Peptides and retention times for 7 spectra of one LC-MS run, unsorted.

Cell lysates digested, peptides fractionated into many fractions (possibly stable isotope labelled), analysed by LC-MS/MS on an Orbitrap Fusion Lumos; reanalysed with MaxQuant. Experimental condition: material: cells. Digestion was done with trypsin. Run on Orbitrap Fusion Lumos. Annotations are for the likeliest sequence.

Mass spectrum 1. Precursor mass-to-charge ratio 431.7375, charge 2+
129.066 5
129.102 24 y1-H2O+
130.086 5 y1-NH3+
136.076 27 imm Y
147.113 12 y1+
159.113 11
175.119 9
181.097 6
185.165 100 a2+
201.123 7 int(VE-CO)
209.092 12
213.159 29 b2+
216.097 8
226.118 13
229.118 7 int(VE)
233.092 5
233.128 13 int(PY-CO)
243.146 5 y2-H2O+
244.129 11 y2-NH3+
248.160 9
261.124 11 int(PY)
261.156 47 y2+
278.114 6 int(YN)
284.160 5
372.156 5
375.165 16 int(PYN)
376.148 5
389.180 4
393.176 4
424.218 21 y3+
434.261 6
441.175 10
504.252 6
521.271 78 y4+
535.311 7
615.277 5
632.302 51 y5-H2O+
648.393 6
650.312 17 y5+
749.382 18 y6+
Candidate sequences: {"IVEPYNK": 0.99}
Recorded at 4.6 min

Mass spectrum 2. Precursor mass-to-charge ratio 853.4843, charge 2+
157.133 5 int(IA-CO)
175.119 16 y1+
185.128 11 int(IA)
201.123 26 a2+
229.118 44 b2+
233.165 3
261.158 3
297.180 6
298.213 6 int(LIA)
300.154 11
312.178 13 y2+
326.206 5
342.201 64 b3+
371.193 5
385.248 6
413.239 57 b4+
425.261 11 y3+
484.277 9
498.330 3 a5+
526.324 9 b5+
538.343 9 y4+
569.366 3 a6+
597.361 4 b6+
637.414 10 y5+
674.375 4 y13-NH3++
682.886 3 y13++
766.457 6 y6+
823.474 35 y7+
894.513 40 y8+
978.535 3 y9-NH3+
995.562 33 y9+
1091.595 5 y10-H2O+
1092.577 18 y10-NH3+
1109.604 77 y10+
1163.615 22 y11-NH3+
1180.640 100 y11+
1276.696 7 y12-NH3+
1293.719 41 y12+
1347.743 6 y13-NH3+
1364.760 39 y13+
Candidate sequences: {"DLIALANTAGEVLLHR": 0.99}
Recorded at 16.4 min

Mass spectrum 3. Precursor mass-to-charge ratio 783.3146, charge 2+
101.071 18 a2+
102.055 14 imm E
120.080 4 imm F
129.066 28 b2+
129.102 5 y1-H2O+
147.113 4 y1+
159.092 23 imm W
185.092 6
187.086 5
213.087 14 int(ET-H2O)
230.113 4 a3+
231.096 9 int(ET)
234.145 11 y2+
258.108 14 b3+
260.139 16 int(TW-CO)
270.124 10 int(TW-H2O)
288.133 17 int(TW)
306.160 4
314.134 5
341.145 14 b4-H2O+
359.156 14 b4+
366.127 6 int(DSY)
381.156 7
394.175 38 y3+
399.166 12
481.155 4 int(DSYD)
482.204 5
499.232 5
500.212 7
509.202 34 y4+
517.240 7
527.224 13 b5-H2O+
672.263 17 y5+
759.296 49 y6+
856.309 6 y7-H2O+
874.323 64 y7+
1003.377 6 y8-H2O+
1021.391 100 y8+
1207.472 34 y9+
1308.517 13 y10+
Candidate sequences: {"GAETWFDSYDC(cam)SK": 0.99}
Recorded at 10.7 min

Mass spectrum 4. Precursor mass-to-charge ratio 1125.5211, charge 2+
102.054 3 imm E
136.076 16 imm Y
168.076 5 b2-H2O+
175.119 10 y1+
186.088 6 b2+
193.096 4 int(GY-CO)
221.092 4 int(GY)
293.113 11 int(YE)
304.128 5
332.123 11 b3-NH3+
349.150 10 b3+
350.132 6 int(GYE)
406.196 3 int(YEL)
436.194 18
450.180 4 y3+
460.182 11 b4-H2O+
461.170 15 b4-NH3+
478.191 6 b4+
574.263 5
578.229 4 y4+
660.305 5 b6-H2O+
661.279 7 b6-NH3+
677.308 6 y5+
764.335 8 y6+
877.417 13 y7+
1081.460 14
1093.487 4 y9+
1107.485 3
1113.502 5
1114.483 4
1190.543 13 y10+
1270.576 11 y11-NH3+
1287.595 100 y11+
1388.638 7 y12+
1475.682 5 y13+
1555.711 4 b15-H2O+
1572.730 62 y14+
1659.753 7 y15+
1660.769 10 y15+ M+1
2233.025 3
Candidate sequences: {"QGYELSPSTPPSELSVQC(cam)DR": 0.99}
Recorded at 10.6 min

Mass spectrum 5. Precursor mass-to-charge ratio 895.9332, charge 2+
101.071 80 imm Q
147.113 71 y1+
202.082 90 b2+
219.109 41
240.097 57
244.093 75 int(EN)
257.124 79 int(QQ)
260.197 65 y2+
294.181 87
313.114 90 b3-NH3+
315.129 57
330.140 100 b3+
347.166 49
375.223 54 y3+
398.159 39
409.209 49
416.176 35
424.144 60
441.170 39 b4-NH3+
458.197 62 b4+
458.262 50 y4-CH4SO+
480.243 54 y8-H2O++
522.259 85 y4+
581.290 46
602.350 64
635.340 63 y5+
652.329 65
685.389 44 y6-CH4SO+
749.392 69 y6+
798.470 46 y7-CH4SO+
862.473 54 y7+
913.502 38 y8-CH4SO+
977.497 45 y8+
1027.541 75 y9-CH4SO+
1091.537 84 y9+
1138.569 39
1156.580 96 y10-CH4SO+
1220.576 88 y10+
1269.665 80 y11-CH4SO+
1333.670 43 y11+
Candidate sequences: {"SNQQLENDLNLM(ox)DIK": 0.99}
Recorded at 10.8 min

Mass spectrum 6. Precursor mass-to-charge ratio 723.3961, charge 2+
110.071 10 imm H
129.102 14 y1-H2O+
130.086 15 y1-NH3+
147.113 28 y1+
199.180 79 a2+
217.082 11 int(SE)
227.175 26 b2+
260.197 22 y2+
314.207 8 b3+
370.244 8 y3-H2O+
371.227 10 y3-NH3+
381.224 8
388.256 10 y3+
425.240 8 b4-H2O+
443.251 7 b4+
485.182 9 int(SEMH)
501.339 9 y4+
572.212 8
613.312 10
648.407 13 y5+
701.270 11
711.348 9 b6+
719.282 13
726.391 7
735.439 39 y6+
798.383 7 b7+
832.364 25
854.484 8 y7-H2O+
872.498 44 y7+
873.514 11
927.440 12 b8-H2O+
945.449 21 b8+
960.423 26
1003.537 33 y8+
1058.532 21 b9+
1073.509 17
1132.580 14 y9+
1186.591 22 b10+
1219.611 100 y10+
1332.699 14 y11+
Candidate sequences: {"LISEMHSFIQIK": 0.99}
Recorded at 10.6 min

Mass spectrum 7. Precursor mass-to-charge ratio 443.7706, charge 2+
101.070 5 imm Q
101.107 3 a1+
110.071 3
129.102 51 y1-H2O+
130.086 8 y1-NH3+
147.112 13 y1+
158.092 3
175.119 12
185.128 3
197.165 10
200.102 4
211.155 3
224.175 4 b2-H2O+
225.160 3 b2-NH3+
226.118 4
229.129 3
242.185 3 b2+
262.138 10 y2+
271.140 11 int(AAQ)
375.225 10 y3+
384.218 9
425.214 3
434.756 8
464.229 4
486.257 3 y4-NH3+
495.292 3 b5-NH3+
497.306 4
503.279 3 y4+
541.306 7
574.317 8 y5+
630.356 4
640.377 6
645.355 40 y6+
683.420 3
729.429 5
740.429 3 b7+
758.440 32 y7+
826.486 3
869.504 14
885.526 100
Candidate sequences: {"KLAAQLDK": 0.99}
Recorded at 3.4 min